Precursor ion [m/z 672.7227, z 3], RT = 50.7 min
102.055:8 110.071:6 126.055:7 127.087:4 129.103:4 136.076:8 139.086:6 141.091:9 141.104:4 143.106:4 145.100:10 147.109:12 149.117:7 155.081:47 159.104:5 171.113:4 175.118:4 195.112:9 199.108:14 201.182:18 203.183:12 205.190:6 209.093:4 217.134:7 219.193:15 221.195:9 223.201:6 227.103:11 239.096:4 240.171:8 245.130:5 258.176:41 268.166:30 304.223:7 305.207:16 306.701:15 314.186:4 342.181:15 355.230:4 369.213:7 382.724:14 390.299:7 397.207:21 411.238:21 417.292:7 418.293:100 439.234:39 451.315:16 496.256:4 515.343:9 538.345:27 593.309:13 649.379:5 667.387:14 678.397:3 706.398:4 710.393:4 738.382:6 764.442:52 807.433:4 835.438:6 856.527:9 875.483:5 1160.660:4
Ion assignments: 451.32 = y1 +K(itraq8) | 538.35 = y2 +S | 667.39 = y3 +E | 764.44 = y4 +P | 382.72 = y4^2 | 418.29 = b1 +(itraq8)-L | 515.34 = b2 +P | 856.53 = b5 +PPF | 649.38 = y3-H2O | 875.48 = y5-H2O | 390.30 = a1 | 268.17 = int(PGL) | 342.18 = int(PPF) | 397.21 = int(PGLE) | 439.23 = int(PPPF) | 102.06 = Imm-E
Top candidate: (itraq8)-LPPPFPGLEPESK(itraq8) (very strong, 99%)
Modified residues: an iTRAQ 8-plex tag on the N-terminus and an iTRAQ 8-plex tag on K13
Formula: C81[13C]14H150N20[15N]2O25
Theoretical neutral mass: 2015.1553 Da
Precursor error: -4.5 ppm
Bond coverage: 7 of 12
Order not fixed by the main ion series: P3-F5, P6-E9

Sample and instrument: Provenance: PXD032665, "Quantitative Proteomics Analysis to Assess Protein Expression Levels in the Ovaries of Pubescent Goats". The sample was obtained from Capra hircus. Experimental condition: strain: Anhui white goat; material: ovary; itraq mix: prepubertal and pubertal ovaries. For digestion, trypsin was used. The mass spectrometer used for acquisition was Q Exactive HF.